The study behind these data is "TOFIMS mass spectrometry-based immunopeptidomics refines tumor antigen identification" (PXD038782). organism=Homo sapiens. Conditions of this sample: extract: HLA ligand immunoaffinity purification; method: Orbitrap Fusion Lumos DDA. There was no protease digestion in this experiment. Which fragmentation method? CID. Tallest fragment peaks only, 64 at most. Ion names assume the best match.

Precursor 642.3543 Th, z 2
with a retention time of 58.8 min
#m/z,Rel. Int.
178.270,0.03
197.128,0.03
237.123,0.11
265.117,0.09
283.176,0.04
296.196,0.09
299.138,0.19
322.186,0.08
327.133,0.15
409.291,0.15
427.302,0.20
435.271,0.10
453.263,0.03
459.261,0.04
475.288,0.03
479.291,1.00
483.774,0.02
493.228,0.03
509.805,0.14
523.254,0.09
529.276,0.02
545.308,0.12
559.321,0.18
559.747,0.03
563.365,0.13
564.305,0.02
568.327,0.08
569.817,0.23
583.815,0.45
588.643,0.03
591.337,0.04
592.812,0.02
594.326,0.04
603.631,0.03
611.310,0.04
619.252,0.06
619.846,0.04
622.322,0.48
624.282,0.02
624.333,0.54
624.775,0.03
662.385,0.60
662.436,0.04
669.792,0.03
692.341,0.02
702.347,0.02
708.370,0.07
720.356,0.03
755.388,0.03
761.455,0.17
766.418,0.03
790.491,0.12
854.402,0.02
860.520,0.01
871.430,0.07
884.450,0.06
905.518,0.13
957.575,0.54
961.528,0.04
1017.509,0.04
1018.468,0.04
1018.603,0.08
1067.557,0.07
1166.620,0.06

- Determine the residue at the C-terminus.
  Valine (V)

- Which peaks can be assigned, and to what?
    197.128 int(PV)
  283.176 int(PGK)
  296.196 int(PVV)
  299.138 a2+
  327.133 b2+
  459.261 int(YPVV)
  479.291 y9++
  523.254 b4+
  545.308 int(PGKYV)
  583.815 b10++
  594.326 a5+
  622.322 b5+
  662.385 y6+
  761.455 y7+
  860.520 y8+
  957.575 y9+
  1067.557 b9+
  1166.620 b10+

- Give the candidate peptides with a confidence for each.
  {"YYPVVPGKYVV": "99%"}

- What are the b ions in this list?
  b2, b4, b5, b9 and b10.

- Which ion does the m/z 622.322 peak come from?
  The peak at m/z 622.322 belongs to b5+, i.e. the first 5 residues (YYPVV), charge 1+.

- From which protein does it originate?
  Filamin-C (FLNC, Q14315), residues 537 to 547.

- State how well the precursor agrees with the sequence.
  The calculated m/z comes out at 642.3554, for an error of -1.6 ppm.